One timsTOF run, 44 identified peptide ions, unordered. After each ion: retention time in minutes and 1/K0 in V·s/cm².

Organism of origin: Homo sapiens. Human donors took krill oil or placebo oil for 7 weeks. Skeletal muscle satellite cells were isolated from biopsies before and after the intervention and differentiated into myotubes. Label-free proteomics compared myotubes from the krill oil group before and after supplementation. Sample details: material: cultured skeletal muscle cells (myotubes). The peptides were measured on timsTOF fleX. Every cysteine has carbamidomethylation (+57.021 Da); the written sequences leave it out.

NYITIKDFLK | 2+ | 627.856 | 33.5 min | 0.879
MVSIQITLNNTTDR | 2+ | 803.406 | 32.4 min | 0.957
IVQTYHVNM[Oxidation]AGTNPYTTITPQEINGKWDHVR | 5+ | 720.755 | 29.0 min | 0.896
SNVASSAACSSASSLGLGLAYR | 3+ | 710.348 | 31.9 min | 0.926
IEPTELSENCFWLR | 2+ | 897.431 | 40.7 min | 0.999
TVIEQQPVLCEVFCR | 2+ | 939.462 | 39.4 min | 1.022
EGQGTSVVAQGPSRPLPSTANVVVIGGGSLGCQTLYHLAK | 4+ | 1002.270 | 39.8 min | 1.067
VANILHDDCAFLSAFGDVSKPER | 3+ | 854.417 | 40.3 min | 1.000
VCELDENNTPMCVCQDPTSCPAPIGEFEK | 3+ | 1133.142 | 36.0 min | 0.966
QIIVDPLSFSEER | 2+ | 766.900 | 40.0 min | 0.931
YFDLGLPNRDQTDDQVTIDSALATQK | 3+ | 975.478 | 39.8 min | 0.966
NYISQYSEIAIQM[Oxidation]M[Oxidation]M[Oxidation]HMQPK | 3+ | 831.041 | 29.8 min | 0.950
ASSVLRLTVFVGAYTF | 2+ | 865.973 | 47.0 min | 0.980
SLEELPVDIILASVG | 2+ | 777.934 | 65.3 min | 0.929
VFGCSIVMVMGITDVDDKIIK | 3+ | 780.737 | 51.3 min | 0.953
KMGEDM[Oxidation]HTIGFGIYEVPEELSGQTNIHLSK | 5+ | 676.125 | 39.8 min | 0.860
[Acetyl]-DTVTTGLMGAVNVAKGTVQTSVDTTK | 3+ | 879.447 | 32.3 min | 0.918
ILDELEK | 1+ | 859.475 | 37.4 min | 1.212
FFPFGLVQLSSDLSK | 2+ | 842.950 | 56.9 min | 0.996
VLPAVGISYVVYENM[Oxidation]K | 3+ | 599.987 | 39.2 min | 0.851
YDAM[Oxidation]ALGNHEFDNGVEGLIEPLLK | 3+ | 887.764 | 51.7 min | 0.895
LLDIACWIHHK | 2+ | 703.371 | 32.0 min | 0.954
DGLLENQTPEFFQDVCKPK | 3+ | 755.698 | 37.4 min | 0.887
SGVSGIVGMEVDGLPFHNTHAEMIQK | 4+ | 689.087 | 37.0 min | 0.894
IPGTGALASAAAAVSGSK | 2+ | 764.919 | 32.0 min | 0.954
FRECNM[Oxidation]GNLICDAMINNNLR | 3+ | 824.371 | 30.8 min | 0.859
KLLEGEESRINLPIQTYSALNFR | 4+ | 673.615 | 39.3 min | 0.881
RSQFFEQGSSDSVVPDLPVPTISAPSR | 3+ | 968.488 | 43.3 min | 0.910
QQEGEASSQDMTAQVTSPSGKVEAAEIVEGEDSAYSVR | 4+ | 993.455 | 32.0 min | 1.060
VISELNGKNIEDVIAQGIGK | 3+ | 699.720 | 40.2 min | 0.879
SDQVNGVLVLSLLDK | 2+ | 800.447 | 50.6 min | 0.963
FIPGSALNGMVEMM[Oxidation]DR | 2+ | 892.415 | 40.2 min | 0.996
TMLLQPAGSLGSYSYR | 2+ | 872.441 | 34.1 min | 0.993
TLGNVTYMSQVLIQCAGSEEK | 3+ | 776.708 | 42.5 min | 0.924
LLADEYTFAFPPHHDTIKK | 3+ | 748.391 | 31.2 min | 0.887
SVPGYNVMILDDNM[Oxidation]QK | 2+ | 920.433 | 32.5 min | 1.010
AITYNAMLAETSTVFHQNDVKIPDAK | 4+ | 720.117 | 40.8 min | 0.866
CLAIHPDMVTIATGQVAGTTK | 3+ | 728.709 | 33.2 min | 0.925
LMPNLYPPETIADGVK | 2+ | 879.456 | 38.2 min | 1.021
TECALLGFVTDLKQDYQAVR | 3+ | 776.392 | 49.0 min | 0.878
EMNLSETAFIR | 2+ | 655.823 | 31.3 min | 0.866
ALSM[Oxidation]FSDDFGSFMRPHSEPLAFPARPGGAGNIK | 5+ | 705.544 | 39.8 min | 0.894
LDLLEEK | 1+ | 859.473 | 37.3 min | 1.225
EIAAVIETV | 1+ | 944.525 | 36.6 min | 1.266